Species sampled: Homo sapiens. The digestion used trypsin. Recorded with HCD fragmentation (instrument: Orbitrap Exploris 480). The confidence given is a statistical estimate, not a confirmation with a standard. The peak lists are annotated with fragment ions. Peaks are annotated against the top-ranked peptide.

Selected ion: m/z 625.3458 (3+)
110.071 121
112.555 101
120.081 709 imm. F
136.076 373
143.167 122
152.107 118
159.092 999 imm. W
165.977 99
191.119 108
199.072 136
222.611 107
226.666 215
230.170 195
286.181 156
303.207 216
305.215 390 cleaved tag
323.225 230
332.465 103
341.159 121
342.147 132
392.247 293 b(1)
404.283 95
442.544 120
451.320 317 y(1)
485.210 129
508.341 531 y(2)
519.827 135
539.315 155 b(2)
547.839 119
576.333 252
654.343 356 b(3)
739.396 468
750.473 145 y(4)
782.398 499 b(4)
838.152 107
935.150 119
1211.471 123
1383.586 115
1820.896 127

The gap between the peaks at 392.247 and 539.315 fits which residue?
The residue matching the gap of 147.068 is phenylalanine (F), residue mass 147.068.

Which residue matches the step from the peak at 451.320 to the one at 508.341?
Gap of 57.021 observed, consistent with residue mass 57.021 for glycine (G).

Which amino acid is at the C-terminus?
Lysine [K].

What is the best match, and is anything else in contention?
(+304.21)-SFDQWGVELGK(+304.21)
Estimated confidence: confident, 99%

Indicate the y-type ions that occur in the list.
y1, y2 and y4.

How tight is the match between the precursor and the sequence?
Calc. m/z 625.3483, error -4.0 ppm.